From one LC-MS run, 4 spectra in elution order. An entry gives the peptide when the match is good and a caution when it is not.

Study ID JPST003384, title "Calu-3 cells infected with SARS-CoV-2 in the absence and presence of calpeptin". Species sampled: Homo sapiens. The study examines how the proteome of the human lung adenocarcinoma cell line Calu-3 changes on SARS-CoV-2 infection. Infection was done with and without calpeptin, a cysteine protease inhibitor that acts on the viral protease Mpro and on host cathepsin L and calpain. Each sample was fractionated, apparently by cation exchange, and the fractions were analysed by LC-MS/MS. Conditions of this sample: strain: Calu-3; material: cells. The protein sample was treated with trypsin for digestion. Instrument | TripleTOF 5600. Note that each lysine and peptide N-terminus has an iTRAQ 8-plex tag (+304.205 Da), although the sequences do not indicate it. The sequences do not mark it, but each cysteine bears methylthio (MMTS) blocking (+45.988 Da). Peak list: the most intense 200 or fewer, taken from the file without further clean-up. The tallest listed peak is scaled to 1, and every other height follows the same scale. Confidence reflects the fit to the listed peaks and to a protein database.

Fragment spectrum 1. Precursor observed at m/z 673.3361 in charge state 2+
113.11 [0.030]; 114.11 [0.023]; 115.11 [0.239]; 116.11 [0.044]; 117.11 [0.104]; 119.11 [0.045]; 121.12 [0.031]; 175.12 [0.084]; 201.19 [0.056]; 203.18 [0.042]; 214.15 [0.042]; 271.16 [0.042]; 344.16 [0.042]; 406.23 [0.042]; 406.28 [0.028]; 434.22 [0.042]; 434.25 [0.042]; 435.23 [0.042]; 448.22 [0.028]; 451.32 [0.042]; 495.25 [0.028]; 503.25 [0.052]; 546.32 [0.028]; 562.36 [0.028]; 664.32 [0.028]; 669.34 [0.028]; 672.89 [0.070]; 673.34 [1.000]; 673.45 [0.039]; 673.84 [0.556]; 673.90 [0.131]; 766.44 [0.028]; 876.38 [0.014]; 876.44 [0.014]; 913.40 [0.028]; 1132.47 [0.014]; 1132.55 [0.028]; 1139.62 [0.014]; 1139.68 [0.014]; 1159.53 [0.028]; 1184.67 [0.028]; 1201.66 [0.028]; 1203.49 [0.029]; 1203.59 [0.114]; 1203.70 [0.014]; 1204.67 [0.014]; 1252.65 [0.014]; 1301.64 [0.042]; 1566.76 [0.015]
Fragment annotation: nothing assigned
Call: no confident match
Measured neutral mass: 1344.658 Da

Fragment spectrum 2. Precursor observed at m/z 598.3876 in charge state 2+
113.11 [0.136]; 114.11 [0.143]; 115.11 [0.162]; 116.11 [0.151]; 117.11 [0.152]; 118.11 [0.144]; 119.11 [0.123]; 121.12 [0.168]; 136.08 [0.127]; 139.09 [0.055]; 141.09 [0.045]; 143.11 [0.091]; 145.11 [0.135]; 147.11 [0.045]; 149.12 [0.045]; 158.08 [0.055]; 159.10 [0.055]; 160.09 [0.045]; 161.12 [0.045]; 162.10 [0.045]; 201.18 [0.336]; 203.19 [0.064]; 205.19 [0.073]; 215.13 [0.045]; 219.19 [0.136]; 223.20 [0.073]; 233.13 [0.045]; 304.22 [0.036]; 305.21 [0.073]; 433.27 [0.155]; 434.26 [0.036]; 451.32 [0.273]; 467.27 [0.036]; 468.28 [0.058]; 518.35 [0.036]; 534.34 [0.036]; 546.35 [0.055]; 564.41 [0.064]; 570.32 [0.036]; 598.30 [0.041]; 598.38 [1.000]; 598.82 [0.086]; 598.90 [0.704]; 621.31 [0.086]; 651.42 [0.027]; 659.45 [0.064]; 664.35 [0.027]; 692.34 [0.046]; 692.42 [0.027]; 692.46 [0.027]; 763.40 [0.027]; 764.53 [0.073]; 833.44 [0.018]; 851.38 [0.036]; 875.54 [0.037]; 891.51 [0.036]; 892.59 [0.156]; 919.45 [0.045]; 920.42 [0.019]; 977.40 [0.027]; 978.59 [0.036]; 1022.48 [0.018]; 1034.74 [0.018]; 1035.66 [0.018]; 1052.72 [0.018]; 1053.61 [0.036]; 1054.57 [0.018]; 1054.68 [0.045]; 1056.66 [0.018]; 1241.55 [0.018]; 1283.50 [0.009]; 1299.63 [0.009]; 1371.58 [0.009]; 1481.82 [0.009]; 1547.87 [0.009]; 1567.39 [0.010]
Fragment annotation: nothing assigned
Call: none found
Measured neutral mass: 1194.761 Da

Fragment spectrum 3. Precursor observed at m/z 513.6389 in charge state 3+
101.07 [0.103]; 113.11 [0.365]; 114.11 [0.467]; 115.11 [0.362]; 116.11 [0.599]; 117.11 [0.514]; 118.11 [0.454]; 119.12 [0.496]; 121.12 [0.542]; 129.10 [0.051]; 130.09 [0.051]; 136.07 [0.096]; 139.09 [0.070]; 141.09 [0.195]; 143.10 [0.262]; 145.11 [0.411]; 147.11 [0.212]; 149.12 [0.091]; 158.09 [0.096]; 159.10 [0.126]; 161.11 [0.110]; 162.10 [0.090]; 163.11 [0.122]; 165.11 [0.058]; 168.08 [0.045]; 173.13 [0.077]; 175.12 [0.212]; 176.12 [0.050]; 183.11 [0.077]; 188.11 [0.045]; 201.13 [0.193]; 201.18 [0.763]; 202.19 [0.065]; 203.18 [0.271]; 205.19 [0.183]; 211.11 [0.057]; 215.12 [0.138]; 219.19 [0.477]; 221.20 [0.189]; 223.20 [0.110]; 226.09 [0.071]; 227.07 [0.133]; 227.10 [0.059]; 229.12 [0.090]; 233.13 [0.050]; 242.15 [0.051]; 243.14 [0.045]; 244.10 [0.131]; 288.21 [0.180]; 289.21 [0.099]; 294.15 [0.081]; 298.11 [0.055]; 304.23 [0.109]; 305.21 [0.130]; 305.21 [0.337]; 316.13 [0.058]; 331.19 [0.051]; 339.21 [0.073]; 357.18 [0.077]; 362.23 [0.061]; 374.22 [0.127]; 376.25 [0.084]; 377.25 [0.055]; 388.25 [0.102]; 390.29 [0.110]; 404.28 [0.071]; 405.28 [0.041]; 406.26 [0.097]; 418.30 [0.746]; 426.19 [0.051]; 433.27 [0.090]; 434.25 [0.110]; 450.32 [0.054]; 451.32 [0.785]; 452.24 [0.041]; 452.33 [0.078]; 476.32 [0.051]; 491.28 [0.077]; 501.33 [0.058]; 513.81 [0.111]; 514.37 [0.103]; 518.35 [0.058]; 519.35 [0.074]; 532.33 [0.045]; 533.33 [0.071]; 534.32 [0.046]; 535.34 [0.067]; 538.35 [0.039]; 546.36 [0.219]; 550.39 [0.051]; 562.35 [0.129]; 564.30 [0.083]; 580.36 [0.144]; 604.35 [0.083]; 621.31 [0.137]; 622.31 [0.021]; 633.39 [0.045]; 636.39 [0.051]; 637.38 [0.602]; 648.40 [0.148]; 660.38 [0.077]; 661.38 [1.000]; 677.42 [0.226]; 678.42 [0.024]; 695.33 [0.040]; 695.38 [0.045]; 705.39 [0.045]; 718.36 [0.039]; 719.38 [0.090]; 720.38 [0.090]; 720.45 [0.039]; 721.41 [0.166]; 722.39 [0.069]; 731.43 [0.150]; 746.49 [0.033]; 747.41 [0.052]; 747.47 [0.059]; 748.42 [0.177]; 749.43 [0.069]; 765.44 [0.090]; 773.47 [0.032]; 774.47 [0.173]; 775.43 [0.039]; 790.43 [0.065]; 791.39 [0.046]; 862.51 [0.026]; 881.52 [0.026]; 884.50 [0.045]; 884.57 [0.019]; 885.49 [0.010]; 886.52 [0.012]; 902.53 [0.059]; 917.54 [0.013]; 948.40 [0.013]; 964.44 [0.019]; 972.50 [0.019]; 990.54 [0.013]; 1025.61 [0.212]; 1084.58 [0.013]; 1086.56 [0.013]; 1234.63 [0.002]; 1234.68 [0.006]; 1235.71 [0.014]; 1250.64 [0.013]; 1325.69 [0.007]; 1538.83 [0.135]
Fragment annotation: 451.32 [y1 +K] | 580.36 [y2 +E] | 637.38 [y3 +G] | 765.44 [y4 +Q] | 418.30 [b1 +L] | 546.36 [b2 +Q] | 661.38 [b3 +D] | 774.47 [b4 +L] | 902.53 [b5 +Q] | 562.35 [y2-H2O] | 748.42 [y4-NH3] | 374.22 [y4-H2O++] | 633.39 [a3] | 357.18 [internal QDL] | 101.07 [immonium Q] | 305.21 [whole tag] | 113.11 [reporter ion] | 114.11 [reporter ion] | 115.11 [reporter ion] | 116.11 [reporter ion] | 117.11 [reporter ion] | 118.11 [reporter ion] | 119.12 [reporter ion] | 121.12 [reporter ion] | 452.33 [y1 isotope]
Call: LQDLQGEK
Confidence in the match: 98%
From protein: Protein diaphanous homolog 1 (DIAPH1, O60610); Location: 513-520; Measured neutral mass: 1537.895 Da

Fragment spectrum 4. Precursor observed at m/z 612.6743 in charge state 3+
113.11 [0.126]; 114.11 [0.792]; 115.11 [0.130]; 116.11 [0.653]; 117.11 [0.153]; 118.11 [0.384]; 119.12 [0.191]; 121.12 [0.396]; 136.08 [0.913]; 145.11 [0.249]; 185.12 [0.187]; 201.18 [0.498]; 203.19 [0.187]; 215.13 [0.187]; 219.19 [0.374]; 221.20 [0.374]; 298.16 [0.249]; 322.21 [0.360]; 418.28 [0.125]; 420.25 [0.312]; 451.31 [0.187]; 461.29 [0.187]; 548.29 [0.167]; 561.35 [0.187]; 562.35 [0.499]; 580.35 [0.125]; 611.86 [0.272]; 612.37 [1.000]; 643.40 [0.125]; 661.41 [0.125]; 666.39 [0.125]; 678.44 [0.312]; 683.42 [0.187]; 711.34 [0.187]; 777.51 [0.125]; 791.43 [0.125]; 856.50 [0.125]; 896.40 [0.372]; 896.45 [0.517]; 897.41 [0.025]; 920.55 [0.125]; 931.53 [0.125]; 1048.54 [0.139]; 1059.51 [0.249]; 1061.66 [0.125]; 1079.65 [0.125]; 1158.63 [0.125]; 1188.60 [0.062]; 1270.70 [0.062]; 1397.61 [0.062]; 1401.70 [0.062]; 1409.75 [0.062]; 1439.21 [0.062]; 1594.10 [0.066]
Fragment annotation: 678.44 [y3 +VQK] | 777.51 [y4 +V] | 420.25 [b1 +D] | 548.29 [b2 +Q] | 896.45 [b5 +YAN] | 1059.51 [b6 +Y] | 562.35 [y2-NH3] | 661.41 [y3-NH3] | 136.08 [immonium Y] | 113.11 [reporter ion] | 114.11 [reporter ion] | 115.11 [reporter ion] | 116.11 [reporter ion] | 117.11 [reporter ion] | 118.11 [reporter ion] | 119.12 [reporter ion] | 121.12 [reporter ion]
Call: DQYANYVVQK
Confidence in the match: 60%
Alternative assignments: something else - 40%
Measured neutral mass: 1835.001 Da